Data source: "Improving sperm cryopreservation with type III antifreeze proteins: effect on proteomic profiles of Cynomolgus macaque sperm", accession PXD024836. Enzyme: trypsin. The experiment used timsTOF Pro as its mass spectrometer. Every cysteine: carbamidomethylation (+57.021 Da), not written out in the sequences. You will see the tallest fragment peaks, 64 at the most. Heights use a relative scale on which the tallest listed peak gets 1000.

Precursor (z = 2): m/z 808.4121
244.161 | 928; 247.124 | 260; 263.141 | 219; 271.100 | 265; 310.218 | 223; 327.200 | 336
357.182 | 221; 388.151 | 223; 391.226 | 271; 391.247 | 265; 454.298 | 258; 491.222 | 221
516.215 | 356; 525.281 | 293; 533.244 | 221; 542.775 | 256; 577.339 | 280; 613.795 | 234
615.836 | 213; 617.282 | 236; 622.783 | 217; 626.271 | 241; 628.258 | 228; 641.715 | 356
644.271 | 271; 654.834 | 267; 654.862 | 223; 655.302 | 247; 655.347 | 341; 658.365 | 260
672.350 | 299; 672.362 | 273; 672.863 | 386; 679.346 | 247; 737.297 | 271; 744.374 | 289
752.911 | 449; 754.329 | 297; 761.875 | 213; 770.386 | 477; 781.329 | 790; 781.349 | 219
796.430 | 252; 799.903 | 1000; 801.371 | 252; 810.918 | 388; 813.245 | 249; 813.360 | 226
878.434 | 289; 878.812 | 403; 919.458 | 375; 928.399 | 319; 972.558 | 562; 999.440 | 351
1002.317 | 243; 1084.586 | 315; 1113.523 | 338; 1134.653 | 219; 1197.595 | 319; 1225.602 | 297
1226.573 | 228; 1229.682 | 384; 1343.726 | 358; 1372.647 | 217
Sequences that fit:
  SWNQQHFALLFPK: very strong, 99%
Mods: none | Chemical formula: C78H110N20O18 | Error: -13.0 ppm | Intensity explained: 27% | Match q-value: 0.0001 | Neutral mass: 1614.810 Da
Peak annotations: 244.161 y2; 391.226 y3; 491.222 b8-H2O(2+); 516.215 b4; 644.271 b5; 781.329 b6; 799.903 parent-NH3(2+); 928.399 b7; 972.558 y8; 999.440 b8; 1225.602 b10